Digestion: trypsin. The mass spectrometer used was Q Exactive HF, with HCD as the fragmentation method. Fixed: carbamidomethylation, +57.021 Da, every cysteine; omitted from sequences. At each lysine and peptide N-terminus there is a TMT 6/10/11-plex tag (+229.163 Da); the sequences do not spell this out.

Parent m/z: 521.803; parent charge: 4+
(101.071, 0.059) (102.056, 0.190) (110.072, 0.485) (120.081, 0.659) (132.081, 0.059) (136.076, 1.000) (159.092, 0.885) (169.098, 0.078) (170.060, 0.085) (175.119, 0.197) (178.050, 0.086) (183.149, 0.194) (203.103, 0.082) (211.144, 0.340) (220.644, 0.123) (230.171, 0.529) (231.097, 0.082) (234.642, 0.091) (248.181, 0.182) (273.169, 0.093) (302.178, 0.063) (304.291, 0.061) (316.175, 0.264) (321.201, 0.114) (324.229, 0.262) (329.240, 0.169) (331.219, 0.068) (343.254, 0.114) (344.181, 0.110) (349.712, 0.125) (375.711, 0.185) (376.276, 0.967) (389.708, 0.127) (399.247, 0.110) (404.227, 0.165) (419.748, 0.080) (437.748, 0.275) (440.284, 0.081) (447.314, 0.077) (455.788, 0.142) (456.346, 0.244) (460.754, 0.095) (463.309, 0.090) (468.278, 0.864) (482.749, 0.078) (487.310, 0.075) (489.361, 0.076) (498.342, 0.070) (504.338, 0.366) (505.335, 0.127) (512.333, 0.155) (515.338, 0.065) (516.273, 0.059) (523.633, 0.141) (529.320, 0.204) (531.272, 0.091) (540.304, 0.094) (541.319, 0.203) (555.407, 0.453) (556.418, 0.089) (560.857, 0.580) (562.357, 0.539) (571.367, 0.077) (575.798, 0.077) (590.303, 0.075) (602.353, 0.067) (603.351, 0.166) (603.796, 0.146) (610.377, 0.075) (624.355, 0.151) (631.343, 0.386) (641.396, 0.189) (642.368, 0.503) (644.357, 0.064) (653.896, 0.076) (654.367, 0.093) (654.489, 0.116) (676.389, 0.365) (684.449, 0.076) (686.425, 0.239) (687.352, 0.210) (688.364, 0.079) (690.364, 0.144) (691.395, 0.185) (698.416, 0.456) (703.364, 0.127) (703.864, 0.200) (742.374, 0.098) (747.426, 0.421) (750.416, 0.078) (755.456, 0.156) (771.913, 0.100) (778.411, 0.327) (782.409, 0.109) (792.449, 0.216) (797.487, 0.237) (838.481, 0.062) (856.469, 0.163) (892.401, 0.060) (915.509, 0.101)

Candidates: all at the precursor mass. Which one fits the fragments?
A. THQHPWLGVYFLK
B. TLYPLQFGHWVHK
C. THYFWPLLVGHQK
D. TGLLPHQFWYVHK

(C)

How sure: 0.99
Peak labels: 101.071 = immonium Q, 110.072 = immonium H, 120.081 = immonium F, 136.076 = immonium Y, 159.092 = immonium W, 183.149 = internal-PL-28, 211.144 = internal-PL, 230.171 = cleaved tag, 234.642 = b2^2, 316.175 = b3^2, 321.201 = y3^2, 324.229 = internal-PLL, 331.219 = b1, 349.712 = y4^2, 376.276 = y1, 389.708 = b4^2, 399.247 = y5^2, 440.284 = a2, 455.788 = y6^2, 468.278 = b2, 482.749 = b5^2, 487.310 = y2-17, 504.338 = y2, 512.333 = y7^2, 531.272 = b6^2, 560.857 = y8^2, 603.351 = a3, 631.343 = b3, 641.396 = y3, 644.357 = b8^2, 653.896 = y9^2, 698.416 = y4, 750.416 = a4, 778.411 = b4, 797.487 = y5